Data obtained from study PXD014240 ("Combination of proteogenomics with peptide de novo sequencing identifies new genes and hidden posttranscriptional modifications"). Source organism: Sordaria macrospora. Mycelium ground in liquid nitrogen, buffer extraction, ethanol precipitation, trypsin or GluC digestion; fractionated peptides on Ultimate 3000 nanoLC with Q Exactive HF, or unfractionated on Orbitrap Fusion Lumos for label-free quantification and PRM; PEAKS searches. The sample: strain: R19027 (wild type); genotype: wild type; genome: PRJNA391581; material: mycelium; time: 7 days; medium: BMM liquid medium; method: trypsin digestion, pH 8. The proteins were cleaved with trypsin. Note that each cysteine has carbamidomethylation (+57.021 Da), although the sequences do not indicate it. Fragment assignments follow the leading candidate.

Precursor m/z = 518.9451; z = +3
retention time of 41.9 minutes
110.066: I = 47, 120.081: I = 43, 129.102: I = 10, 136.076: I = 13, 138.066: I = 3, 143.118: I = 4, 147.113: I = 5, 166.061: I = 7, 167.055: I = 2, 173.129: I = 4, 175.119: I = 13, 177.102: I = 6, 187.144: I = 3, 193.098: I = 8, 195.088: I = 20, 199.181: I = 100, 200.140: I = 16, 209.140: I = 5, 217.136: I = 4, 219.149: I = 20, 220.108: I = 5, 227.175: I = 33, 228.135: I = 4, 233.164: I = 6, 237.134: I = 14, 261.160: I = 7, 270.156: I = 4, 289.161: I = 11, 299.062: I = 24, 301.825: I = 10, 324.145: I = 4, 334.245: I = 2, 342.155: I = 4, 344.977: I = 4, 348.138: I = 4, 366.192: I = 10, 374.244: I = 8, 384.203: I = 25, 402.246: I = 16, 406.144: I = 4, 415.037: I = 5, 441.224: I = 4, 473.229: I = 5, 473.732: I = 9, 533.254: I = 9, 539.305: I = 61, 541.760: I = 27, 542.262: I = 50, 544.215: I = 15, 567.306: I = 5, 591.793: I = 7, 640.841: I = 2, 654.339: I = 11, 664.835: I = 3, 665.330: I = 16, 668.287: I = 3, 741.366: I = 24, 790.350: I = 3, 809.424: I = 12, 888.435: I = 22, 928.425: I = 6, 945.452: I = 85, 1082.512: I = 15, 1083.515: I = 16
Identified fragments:
y1 175.119
y2 289.161
y3 402.246
y4 539.305
y4^2+ 270.156
y6 741.366
y7 888.435
y8 945.452
y8^2+ 473.229
y9 1082.512
y9^2+ 541.760
b2 227.175
b3 374.244
y8-NH3 928.425
a2 199.181
HG internal 195.088
IN-CO internal 200.140
VH-CO internal 209.140
IN internal 228.135
IF-CO internal 233.164
VH internal 237.134
IF internal 261.160
HGF internal 342.155
FVH internal 384.203
FVHG internal 441.224
immonium F 120.081
y9 M+1 1083.515
Suggested sequence: LIFVHGFSDHINR
How sure: 99%
Modified residues: none
Precursor mass error: +2.0 ppm
Share of listed intensity explained: 63%
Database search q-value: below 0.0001
Protein match: Serine aminopeptidase S33 domain-containing protein (SMACR_06635, A0A8S8ZP31)
Protein's organism: Sordaria macrospora
Order not shown by the fragments: S8-D9